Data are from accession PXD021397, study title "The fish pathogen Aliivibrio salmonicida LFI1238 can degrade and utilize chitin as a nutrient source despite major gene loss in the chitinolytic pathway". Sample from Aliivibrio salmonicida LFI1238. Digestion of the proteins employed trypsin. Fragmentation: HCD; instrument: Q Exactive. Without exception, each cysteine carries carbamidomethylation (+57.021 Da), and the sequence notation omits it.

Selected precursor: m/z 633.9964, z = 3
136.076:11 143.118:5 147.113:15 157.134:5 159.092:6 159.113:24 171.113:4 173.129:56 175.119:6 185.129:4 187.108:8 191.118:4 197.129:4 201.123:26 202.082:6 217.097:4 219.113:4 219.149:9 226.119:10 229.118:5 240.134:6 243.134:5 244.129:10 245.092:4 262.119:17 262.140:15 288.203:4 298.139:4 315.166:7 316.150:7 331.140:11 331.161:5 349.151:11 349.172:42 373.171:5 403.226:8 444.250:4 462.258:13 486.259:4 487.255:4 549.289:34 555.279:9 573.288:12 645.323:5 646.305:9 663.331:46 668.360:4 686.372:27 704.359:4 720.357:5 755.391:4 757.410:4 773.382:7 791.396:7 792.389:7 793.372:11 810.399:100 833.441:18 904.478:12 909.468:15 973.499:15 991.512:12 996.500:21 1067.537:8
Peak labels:
* 147.113 = y1 +K
* 262.140 = y2 +D
* 349.172 = y3 +S
* 462.258 = y4 +L
* 549.289 = y5 +S
* 663.331 = y6 +N
* 810.399 = y7 +F
* 909.468 = y8 +V
* 996.500 = y9 +S
* 1067.537 = y10 +A
* 201.123 = b2 +SL
* 316.150 = b3 +D
* 444.250 = b4 +K
* 573.288 = b5 +E
* 686.372 = b6 +L
* 833.441 = b7 +F
* 904.478 = b8 +A
* 991.512 = b9 +S
* 244.129 = y2-H2O
* 331.161 = y3-H2O
* 645.323 = y6-H2O
* 646.305 = y6-NH3
* 792.389 = y7-H2O
* 793.372 = y7-NH3
* 720.357 = y13-NH3++
* 298.139 = b3-H2O
* 555.279 = b5-H2O
* 668.360 = b6-H2O
* 973.499 = b9-H2O
* 487.255 = b9-H2O++
* 173.129 = a2
* 159.113 = int SV-CO
* 187.108 = int SV
* 191.118 = int FA-CO
* 202.082 = int NS
* 219.113 = int FA
* 229.118 = int LD
* 243.134 = int EL
* 262.119 = int FN
* 315.166 = int NSL
* 331.140 = int FNS-H2O
* 349.151 = int FNS
* 373.171 = int DKE
* 486.259 = int LDKE
Sequences that fit:
1) SLDKELFASVFNSLSDK - confident, 99%
Modified residues: none
Formula: C85H134N20O29
Calculated monoisotopic mass: 1898.9626 Da
Share of listed intensity explained: 85%
Bonds covered: 15 of 16
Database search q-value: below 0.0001
Organism: Aliivibrio salmonicida
Precursor neutral mass: 1898.967 Da